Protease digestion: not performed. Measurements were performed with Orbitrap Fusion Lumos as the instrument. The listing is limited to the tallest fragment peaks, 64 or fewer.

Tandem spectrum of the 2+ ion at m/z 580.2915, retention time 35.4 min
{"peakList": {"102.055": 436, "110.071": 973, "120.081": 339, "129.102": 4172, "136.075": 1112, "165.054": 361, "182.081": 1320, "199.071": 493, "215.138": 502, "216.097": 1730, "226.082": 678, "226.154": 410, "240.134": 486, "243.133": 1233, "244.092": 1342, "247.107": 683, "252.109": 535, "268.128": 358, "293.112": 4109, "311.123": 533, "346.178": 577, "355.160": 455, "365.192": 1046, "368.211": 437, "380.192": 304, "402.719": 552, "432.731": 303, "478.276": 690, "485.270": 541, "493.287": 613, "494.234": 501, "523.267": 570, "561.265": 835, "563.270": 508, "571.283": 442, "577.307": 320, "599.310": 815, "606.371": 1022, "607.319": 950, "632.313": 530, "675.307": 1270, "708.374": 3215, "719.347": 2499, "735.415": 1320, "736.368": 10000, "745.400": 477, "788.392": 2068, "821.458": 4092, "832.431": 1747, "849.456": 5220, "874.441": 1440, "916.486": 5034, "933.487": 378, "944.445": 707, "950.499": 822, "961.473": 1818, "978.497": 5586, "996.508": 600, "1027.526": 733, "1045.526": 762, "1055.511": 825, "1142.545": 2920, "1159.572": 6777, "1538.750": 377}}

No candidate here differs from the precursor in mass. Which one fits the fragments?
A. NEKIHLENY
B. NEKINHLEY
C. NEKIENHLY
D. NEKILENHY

Candidate B. Matched b and y ions: 12 for A, 14 for B, 9 for C and 9 for D.

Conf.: 0.99
Interpreted peaks: {"y1": 182.081, "y2": 311.123, "y4": 561.265, "y5": 675.307, "y6": 788.392, "y7": 916.486, "y8": 1045.526, "y8^2": 523.267, "b2": 244.092, "b4": 485.270, "b5": 599.310, "b6": 736.368, "b7": 849.456, "b8": 978.497, "y2-H2O": 293.112, "y8-H2O": 1027.526, "b2-H2O": 226.082, "b3-NH3": 355.160, "b6-NH3": 719.347, "b7-NH3": 832.431, "b8-NH3": 961.473, "a2": 216.097, "a6": 708.374, "a7": 821.458, "a8": 950.499, "precursor-H2O^2": 571.283, "precursor": 1159.572, "int LE-CO": 215.138, "int LE": 243.133, "int NH": 252.109, "int INH": 365.192, "int HLE": 380.192, "int INHL": 478.276, "int KINH": 493.287, "int NHLE": 494.234, "imm. E": 102.055, "imm. H": 110.071, "imm. Y": 136.075}